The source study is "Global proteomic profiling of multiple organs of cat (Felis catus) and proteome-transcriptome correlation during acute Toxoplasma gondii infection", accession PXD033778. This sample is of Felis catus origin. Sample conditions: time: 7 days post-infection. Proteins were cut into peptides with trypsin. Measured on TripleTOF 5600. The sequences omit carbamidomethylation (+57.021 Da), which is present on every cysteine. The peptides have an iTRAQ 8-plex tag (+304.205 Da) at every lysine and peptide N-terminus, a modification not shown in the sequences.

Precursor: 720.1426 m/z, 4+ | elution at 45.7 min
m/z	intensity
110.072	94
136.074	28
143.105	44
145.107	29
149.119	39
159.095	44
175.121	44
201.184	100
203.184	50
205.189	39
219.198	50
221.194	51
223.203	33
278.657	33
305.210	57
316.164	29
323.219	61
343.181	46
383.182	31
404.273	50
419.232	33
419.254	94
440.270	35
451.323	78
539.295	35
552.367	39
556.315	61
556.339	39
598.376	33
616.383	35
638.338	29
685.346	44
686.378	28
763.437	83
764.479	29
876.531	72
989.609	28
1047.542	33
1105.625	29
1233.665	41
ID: NHEPDDTVKEDLIFNIITR
Conf.: 0.99
Modified residues: only the fixed ones
Molecular formula: C113[13C]14H205N33[15N]2O40
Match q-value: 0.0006
Protein: Transmembrane protein 126A (TMEM126A, A0ABI7Z9V1)
Organism: Felis catus
Precursor neutral mass: 2876.541 Da
Residues the ladder does not order: P4-K9, E10-D11, N15-T18
Fragment annotation:
110.072	94	Imm-H
136.074	28	?
143.105	44	?
145.107	29	?
149.119	39	?
159.095	44	?
175.121	44	y1+
201.184	100	?
203.184	50	?
205.189	39	?
219.198	50	?
221.194	51	?
223.203	33	?
278.657	33	b2++
305.210	57	whole tag
316.164	29	?
323.219	61	?
343.181	46	b3++
383.182	31	?
404.273	50	?
419.232	33	?
419.254	94	b1+
440.270	35	?
451.323	78	?
539.295	35	b2-NH3+
552.367	39	?
556.315	61	b2+
556.339	39	?
598.376	33	y5-H2O+
616.383	35	y5+
638.338	29	?
685.346	44	b3+
686.378	28	?
763.437	83	y6+
764.479	29	?
876.531	72	y7+
989.609	28	y8+
1047.542	33	?
1105.625	29	?
1233.665	41	y10+